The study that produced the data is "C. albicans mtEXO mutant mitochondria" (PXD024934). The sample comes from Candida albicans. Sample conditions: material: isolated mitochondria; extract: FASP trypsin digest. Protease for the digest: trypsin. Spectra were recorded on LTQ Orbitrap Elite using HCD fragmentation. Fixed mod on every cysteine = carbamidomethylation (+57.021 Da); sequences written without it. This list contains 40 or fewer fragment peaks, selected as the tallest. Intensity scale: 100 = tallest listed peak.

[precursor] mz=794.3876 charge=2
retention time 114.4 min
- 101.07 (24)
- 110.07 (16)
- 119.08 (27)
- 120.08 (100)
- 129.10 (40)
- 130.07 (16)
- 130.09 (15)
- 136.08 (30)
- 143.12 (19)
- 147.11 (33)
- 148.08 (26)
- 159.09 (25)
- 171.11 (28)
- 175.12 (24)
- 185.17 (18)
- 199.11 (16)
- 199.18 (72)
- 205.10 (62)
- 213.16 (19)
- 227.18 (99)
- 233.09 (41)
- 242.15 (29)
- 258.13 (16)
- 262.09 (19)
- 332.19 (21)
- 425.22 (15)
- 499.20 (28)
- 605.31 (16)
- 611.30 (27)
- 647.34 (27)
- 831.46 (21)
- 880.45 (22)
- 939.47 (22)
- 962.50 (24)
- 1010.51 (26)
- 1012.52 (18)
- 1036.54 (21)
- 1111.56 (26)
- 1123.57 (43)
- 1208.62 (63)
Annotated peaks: 147.11 = y1, 1012.52 = y9, 262.09 = b2, 129.10 = y1-H2O, 130.09 = y1-NH3, 101.07 = immonium Q, 120.08 = immonium F
Proposed peptides:
1) TCNSLLDFQFASGK: 0.55
Neutral mass: 1586.761 Da